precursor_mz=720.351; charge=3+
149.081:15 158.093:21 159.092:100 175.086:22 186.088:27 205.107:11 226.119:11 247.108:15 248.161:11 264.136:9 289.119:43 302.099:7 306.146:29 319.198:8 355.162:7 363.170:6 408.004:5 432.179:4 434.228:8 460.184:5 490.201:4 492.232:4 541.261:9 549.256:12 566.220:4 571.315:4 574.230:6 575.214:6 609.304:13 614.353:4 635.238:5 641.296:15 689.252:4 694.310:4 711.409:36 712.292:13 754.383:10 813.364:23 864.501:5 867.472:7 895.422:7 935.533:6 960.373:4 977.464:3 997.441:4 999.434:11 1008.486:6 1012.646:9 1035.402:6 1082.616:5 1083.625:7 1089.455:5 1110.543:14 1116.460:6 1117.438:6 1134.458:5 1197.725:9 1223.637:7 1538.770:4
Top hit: NAGYNTTDVLNELINEHNK [90%]
Modifications: none
Theoretical neutral mass: 2158.0291 Da
Bond coverage: 8 of 18
Taxon: Plasmodium falciparum
Neutral mass: 2158.031 Da
Order taken from the database: N1-A2, G3-T6, T7-V9, N11-E12, E16-K19
Fragment annotation:
ion	m/z
a2	158.09
b2	186.09
y4^2+	264.14
y5	641.30
y6	754.38
y7	867.47
y9	1110.54
y10	1223.64
y13	1538.77

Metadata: Source organism: Plasmodium falciparum 3D7. The sample: strain: 3D7. Enzyme: trypsin. Fragmentation was carried out by HCD, with Q Exactive HF-X as the instrument.